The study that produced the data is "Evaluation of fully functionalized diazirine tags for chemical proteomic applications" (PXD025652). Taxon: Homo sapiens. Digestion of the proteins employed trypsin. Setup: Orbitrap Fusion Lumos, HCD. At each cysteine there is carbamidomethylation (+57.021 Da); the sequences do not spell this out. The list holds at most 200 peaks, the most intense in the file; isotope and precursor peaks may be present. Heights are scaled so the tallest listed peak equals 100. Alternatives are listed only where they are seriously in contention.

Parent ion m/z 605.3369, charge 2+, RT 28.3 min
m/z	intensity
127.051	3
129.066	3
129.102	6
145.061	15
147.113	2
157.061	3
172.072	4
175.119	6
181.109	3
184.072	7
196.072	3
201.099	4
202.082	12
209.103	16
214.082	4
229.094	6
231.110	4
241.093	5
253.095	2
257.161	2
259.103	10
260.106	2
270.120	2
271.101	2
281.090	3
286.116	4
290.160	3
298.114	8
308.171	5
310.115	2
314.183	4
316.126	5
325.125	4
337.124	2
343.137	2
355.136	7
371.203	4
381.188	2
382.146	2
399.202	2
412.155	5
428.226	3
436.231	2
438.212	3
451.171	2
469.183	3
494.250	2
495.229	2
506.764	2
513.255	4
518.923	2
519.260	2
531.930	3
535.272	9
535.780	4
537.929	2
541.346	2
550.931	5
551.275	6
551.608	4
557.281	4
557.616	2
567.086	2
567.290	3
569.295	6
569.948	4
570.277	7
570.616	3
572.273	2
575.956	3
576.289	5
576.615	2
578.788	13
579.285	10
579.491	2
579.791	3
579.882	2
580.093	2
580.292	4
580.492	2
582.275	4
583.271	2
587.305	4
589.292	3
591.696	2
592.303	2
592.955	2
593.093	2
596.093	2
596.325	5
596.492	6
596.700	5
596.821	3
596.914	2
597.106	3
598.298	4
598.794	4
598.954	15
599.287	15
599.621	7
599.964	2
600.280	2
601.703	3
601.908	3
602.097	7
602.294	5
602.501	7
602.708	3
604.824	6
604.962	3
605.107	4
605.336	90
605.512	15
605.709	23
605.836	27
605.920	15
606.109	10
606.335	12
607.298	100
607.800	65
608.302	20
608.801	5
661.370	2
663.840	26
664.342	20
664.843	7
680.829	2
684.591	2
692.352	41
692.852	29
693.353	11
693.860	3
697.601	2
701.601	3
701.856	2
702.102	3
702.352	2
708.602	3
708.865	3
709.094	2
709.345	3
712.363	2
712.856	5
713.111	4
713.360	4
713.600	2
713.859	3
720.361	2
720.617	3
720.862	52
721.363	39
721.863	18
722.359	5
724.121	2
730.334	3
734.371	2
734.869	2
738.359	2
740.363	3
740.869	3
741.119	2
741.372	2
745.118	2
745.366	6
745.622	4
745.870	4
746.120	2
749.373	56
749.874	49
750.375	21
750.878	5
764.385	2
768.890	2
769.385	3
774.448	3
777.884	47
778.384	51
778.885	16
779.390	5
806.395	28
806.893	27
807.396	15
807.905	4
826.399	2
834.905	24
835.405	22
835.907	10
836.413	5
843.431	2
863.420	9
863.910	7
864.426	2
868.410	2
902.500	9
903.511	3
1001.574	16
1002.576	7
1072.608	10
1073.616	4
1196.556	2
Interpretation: HAVQLNVTATR
Confidence: 90%
Modified residues: none
Formula: C51H88N18O16
Bond coverage: 6 of 10
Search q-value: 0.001
Protein: Fatty acyl-CoA reductase 2 (FAR2, Q96K12)
Order taken from the database: N6-T10
Marked peaks: 175.119 y1, 661.370 y6, 774.448 y7, 902.500 y8, 1001.574 y9, 1072.608 y10, 209.103 b2, 308.171 b3, 436.231 b4, 290.160 b3-H2O, 181.109 a2, 596.325 prec-H2O++, 605.336 prec++, 596.821 prec-H2O++ M+1, 605.836 prec++ M+1, 606.335 prec++ M+2, 903.511 y8 M+1, 1002.576 y9 M+1, 1073.616 y10 M+1